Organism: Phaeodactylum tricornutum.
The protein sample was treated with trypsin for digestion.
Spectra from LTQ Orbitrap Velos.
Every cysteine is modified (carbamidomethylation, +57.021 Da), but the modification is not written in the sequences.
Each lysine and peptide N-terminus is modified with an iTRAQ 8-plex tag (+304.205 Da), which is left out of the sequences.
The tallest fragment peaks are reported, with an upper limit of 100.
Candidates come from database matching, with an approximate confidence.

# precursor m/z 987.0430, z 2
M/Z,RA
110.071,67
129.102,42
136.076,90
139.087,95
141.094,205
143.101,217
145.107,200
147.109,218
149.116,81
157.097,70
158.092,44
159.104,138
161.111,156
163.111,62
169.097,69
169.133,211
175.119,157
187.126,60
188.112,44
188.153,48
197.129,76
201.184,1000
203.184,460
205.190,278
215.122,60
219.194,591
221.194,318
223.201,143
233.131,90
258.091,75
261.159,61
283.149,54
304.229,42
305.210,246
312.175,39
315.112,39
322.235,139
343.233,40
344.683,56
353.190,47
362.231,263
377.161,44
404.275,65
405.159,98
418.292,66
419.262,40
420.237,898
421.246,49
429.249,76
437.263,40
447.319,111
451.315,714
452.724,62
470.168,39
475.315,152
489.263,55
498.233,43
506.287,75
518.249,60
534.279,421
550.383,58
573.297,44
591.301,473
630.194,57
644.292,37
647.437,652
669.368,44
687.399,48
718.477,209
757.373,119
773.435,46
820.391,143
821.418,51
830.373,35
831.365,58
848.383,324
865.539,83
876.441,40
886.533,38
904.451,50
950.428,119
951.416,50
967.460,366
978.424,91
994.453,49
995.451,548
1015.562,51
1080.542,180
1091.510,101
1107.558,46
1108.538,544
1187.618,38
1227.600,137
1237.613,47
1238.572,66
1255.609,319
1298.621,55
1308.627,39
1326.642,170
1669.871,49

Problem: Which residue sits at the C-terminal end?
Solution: Lysine, symbol K.

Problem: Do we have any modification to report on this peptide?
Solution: No, nothing to report.

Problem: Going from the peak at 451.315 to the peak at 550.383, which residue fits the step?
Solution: The step is 99.068; valine (V) has residue mass 99.068 and matches it.

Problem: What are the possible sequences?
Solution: DNGPCFLFAPVK
Est. probability: 0.99

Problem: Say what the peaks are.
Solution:
* 305.21 = cleaved tag
* 315.11 = internal-GPC
* 405.16 = internal-PCF
* 420.24 = b1
* 429.25 = internal-LFAP
* 451.32 = y1
* 506.29 = a2
* 534.28 = b2
* 550.38 = y2
* 573.30 = b3-H2O
* 591.30 = b3
* 647.44 = y3
* 718.48 = y4
* 820.39 = a5
* 830.37 = b5-H2O
* 831.37 = b5-NH3
* 848.38 = b5
* 865.54 = y5
* 967.46 = a6
* 978.42 = b6-NH3
* 995.45 = b6
* 1080.54 = a7
* 1091.51 = b7-NH3
* 1108.54 = b7
* 1227.60 = a8
* 1238.57 = b8-NH3
* 1255.61 = b8
* 1308.63 = b9-H2O
* 1326.64 = b9

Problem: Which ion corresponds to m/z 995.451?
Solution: That peak, m/z 995.451, is b6: the first 6 residues (DNGPCF), charge 1+.

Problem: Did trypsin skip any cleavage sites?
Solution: The peptide contains none.

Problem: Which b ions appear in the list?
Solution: b1, b2, b3, b5, b6, b7, b8 and b9.

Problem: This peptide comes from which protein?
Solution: Transketolase-like pyrimidine-binding domain-containing protein (PTTT1_LOCUS10508, A0A8J9SH34), residues 582 to 593.